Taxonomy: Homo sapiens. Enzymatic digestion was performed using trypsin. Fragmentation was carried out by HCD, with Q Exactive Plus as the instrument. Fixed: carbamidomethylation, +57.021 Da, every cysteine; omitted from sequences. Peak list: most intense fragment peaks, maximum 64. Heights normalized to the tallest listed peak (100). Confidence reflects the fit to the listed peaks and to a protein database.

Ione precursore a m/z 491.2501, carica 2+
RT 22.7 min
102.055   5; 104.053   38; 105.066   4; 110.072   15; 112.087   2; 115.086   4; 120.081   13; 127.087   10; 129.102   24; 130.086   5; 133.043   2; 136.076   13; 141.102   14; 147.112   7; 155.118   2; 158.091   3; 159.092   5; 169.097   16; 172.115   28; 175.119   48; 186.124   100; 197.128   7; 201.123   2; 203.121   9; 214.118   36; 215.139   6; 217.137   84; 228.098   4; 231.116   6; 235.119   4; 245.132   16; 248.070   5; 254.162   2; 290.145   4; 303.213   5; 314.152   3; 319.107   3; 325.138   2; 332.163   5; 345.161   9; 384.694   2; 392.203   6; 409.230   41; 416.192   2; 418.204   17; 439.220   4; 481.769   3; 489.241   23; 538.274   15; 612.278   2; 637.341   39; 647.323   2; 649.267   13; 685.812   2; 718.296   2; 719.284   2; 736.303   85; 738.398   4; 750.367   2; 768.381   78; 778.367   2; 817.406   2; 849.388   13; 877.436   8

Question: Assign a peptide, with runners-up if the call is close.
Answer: NVMVEPHR
How sure: confident, 99%
Alternative assignments: -

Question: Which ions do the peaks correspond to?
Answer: 102.055: imm E, 104.053: imm M, 110.072: imm H, 112.087: imm R-NH3, 158.091: y1-NH3, 175.119: y1, 186.124: a2, 203.121: internal VM-CO, 214.118: b2, 231.116: internal VM, 235.119: internal PH, 345.161: b3, 384.694: y6^2, 392.203: y3-NH3, 409.230: y3, 538.274: y4, 637.341: y5, 750.367: y6-H2O, 768.381: y6

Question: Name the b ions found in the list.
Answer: b2 and b3.

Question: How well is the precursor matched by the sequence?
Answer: A theoretical m/z of 491.2504 puts the error at -0.5 ppm.